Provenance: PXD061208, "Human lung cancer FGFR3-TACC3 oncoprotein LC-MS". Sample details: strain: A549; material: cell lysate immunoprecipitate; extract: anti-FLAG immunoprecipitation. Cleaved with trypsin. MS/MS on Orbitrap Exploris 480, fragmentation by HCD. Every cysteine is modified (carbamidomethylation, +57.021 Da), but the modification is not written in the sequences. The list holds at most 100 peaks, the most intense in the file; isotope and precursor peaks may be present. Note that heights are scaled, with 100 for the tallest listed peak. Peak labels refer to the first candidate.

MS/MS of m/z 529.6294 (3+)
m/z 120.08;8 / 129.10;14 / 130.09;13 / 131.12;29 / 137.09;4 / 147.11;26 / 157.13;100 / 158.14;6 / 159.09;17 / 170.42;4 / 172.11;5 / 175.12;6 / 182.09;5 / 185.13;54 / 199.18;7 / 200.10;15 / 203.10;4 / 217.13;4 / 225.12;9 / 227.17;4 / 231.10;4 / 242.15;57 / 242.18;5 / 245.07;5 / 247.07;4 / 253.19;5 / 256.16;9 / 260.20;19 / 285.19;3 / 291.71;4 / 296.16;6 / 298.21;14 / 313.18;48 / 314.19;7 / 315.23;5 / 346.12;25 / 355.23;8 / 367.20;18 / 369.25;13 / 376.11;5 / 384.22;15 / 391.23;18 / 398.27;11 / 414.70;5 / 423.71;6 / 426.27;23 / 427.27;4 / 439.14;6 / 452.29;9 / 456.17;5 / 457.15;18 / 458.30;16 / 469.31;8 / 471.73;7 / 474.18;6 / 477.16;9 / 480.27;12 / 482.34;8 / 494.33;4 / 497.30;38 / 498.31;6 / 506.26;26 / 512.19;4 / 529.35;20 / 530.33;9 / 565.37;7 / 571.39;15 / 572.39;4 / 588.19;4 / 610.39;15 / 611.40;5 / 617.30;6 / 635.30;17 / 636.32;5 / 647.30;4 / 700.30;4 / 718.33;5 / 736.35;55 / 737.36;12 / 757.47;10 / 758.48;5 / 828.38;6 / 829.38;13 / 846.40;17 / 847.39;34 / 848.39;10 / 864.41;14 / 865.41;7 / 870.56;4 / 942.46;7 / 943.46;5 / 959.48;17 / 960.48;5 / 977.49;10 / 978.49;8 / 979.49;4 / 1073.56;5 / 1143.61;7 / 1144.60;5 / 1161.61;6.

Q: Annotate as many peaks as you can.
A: {"147.11": "y_1 +K", "260.20": "y_2 +L", "391.23": "y_3 +M", "506.26": "y_4 +D", "635.30": "y_5 +E", "736.35": "y_6 +T", "864.41": "y_7 +Q", "977.49": "y_8 +L", "1161.61": "y_10 +AI", "185.13": "b_2 +AL", "298.21": "b_3 +L", "426.27": "b_4 +Q", "497.30": "b_5 +A", "610.39": "b_6 +I", "129.10": "y_1-H2O", "130.09": "y_1-NH3", "242.18": "y_2-H2O", "617.30": "y_5-H2O", "718.33": "y_6-H2O", "846.40": "y_7-H2O", "847.39": "y_7-NH3", "423.71": "y_7-H2O 2+", "959.48": "y_8-H2O", "1073.56": "y_9-NH3", "1143.61": "y_10-H2O", "1144.60": "y_10-NH3", "636.32": "y_11-H2O 2+", "480.27": "b_5-NH3", "157.13": "a_2", "398.27": "a_4", "469.31": "a_5", "172.11": "internal-QA-CO", "199.18": "internal-LL-CO", "200.10": "internal-QA", "203.10": "internal-TE-CO", "227.17": "internal-LL", "231.10": "internal-TE", "242.15": "internal-LQ", "245.07": "internal-ED", "247.07": "internal-DM", "313.18": "internal-LQA", "346.12": "internal-TED", "355.23": "internal-LLQ", "376.11": "internal-EDM", "474.18": "internal-QTED", "477.16": "internal-TEDM", "158.14": "a_2 isotope", "314.19": "internal-LQA isotope", "427.27": "b_4 isotope", "498.31": "b_5 isotope", "737.36": "y_6 isotope", "848.39": "y_7-NH3 isotope", "865.41": "y_7 isotope", "960.48": "y_8-H2O isotope", "978.49": "y_8 isotope"}

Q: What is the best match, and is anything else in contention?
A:
- ALLQAILQTEDMLK	0.99

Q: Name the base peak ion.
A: The ion at m/z 157.13 is a_2, corresponding to the first 2 residues (AL), charge 1+, minus CO.

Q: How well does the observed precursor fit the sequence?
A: The error is -5.4 ppm relative to the theoretical m/z of 529.6323.